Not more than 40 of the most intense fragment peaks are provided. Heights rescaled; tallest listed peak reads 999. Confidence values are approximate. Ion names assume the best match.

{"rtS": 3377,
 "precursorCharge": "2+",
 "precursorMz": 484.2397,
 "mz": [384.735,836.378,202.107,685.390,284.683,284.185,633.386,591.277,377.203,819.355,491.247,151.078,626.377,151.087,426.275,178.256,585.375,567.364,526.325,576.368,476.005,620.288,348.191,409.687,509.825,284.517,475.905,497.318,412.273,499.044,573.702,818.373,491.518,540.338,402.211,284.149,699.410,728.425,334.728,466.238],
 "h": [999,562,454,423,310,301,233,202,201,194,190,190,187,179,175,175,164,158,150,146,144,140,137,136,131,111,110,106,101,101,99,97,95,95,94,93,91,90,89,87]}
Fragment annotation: y4 377.203, y5 +N 491.247, y6 +E 620.288, b3 +SFI 348.191, b5 +EN 591.277, b8 +SSA 836.378, b8-H2O 818.373, b8-NH3 819.355
Best hit: SFIENSSAL
How sure: 0.99
Could also be: none found
Formula: C42H66N10O16
Calculated monoisotopic mass: 966.4658 Da
Share of listed intensity explained: 22%
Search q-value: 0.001

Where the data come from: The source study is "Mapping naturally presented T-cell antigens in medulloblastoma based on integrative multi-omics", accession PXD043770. The sample comes from Homo sapiens. Immunopeptidomics atlas of medulloblastoma: HLA class I and class II peptides were immunoprecipitated from tumors of patients and sequenced by LC-MS/MS to find tumor-associated antigens, compared against a benign immunopeptidome database and integrated with transcriptomic and epigenetic data. Each tumor gives HLA class I and, for some, class II eluates, often with repeated injections. The sample: material: brain tumor tissue; clinical group: medulloblastoma; extract: HLA class I immunoprecipitation (W6/32). The peptides were not produced by a protease digestion step. The peptide ions were fragmented by CID; the mass spectrometer was Orbitrap Fusion Lumos.